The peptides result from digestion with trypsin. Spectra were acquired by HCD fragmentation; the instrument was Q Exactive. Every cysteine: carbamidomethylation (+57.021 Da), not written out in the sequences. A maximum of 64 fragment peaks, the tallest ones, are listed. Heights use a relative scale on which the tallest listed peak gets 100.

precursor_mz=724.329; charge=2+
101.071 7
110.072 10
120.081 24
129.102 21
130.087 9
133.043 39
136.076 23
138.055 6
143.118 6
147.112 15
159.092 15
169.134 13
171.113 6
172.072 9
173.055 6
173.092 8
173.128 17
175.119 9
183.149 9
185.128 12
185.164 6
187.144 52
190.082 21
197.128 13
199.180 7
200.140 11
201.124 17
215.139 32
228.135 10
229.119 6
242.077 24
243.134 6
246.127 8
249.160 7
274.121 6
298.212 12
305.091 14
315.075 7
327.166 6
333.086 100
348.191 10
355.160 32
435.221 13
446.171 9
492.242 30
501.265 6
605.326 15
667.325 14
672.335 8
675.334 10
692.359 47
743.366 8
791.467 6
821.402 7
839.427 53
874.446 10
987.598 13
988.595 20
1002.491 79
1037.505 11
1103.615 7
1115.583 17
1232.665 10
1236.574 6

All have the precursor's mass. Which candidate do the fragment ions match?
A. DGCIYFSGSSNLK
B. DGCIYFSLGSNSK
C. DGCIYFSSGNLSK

Candidate B, DGCIYFSLGSNSK. b and y ions matched to peaks: 9 for A, 12 for B and 9 for C.

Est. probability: 99%
Peak identities:
120.081  Imm-F
129.102  y1-H2O
130.087  y1-NH3
133.043  Imm-C(cam)
136.076  Imm-Y
143.118  int LG-CO
147.112  y1
171.113  int LG
173.055  b2
173.128  int SL-CO
201.124  int SL
246.127  int CI-CO
274.121  int CI
305.091  a3
315.075  b3-H2O
333.086  b3
348.191  y3
435.221  y4
446.171  b4
492.242  y5
605.326  y6
675.334  y7-NH3
692.359  y7
839.427  y8
1002.491  y9
1115.583  y10